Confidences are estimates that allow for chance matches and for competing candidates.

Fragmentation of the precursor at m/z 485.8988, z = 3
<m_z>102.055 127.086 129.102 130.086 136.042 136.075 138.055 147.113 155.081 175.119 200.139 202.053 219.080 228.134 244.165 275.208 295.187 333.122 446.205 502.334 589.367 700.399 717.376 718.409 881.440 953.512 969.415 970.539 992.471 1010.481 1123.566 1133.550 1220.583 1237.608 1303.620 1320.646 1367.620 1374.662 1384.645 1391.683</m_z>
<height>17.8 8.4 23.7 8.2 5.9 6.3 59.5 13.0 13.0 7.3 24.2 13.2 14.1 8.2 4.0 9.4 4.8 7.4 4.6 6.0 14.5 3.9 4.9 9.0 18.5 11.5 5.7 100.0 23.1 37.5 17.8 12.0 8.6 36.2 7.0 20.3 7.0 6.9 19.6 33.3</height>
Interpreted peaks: 102.055 [immonium E] | 129.102 [y1-H2O] | 130.086 [y1-NH3] | 147.113 [y1] | 155.081 [b2-CH4SO] | 200.139 [int(NL-CO)] | 219.080 [b2] | 228.134 [int(NL)] | 275.208 [y2] | 295.187 [y5++] | 333.122 [b3] | 446.205 [b4] | 502.334 [y4] | 589.367 [y5] | 700.399 [y6-H2O] | 718.409 [y6] | 881.440 [y7] | 992.471 [y8-H2O] | 1010.481 [y8] | 1123.566 [y9] | 1220.583 [y10-NH3] | 1237.608 [y10] | 1320.646 [y11-CH4SO] | 1367.620 [y11-NH3] | 1384.645 [y11]
Hits:
1. AM(ox)NLEM(diox)ESNLKK - 90%
Chemical formula: C58H102N16O23S2
Intensity explained: 56%
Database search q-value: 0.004

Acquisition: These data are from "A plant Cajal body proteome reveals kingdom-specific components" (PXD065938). Origin (species): Nicotiana benthamiana. Conditions of this sample: material: leaf nuclear fractions and isolated Cajal bodies; extract: fluorescence-activated sorted nuclei and particles, crosslink reversed; method: label-free, Orbitrap Exploris 480, top20 HCD; pooled peak list. The proteins were cleaved with trypsin. These are deconvoluted peaks, so an ion of higher charge, the precursor included, can appear at its 1+ m/z.